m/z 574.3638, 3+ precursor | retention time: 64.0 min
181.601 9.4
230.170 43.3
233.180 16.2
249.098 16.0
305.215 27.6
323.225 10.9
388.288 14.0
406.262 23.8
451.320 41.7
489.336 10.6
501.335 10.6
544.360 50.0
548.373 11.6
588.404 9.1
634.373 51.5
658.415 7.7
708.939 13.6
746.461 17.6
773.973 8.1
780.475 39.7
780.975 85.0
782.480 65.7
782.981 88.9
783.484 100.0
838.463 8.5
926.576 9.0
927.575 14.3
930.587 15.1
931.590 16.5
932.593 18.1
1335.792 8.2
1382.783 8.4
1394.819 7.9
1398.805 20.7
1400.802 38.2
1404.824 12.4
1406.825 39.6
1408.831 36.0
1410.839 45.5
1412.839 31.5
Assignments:
* 451.320 = y(1)
* 544.360 = y(4)^2
* 658.415 = y(6)^2
* 406.262 = b(1)
* 634.373 = b(3)
* 838.463 = b(5)
* 501.335 = b(2)-18
* 305.215 = tag ion
Potential peptides: {"(tmtpro)-TLDGFK(tmtpro)K(tmtpro)": "98%"}
PTMs: a TMTpro tag on the N-terminus, a TMTpro tag on K6 and a TMTpro tag on K7
Calculated mass: 1720.0705 Da
Explained intensity: 20%
Bond coverage: 4 of 6
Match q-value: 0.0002
Observed mass: 1720.070 Da

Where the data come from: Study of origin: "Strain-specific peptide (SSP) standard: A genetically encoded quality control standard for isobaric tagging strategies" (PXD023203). Sample from Mus musculus. Sample details: material: liver; mixed channels: liver from 8 mouse strains (129S1/SvImJ, A/J, C57BL/6J, CAST/EiJ, NOD/ShiLtJ, NZO/HlLtJ, PWK/PhJ, WSB/EiJ). Protein digestion was performed with trypsin. Acquisition details: instrument Orbitrap Eclipse, fragmentation HCD.